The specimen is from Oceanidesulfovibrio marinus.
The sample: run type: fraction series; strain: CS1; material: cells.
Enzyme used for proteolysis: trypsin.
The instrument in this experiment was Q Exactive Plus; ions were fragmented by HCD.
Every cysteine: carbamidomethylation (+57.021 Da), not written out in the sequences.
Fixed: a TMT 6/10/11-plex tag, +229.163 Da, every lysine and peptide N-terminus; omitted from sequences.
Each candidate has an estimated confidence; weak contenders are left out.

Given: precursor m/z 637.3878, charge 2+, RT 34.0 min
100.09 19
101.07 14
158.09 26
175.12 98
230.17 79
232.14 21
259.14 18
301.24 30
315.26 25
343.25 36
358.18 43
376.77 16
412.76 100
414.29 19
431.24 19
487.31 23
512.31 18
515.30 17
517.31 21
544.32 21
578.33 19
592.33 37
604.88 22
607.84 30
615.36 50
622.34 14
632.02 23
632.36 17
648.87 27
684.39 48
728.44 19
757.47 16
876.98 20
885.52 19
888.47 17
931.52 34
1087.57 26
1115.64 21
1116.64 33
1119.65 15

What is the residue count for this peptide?
Its length is 9 residues.

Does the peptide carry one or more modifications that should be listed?
Negative.

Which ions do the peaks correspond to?
y1 175.12
y4 517.31
y8 931.52
b1 343.25
b2 414.29
b5 757.47
b6 885.52
y1-17 158.09
y2-17 259.14
a1 315.26
imm(Q) 101.07
tag ion 230.17

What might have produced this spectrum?
IALTEQITR (very strong, 99%)
Probable second peptide in the scan: IRPLDAQCLAIQGAR, charge 3, m/z 637.70; its peaks: y4 431.24, y5 544.32, y6 615.36, y7 728.44, y8 888.47, y10 1087.57